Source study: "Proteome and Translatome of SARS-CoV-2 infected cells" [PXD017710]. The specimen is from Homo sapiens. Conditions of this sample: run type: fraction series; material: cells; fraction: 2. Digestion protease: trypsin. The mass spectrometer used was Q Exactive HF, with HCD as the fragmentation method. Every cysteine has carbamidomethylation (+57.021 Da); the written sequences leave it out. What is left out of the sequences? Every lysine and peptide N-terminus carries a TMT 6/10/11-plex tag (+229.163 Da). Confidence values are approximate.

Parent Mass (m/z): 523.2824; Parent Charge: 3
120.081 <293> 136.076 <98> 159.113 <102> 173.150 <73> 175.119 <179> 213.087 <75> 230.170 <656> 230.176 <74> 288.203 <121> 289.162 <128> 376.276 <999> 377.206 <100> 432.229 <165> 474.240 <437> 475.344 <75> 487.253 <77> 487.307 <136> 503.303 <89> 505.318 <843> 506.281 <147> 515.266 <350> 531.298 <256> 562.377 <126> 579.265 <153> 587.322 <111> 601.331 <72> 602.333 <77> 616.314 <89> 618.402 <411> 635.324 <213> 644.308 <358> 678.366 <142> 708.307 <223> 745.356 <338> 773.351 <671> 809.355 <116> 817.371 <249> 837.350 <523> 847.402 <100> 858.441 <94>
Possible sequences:
1. M[Oxidation]SDEEILEK, very strong, 99%
Mods: oxidation on M1
Formula: C61[13C]8H116N12[15N]2O24S
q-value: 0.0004
Neutral mass: 1566.825 Da
Explained peaks:
376.28  y1
505.32  y2
618.40  y3
377.21  b1
579.27  b3
708.31  b4
837.35  b5
487.31  y2-H2O
515.27  b3-CH4SO
644.31  b4-CH4SO
773.35  b5-CH4SO
809.36  a5
230.17  intact tag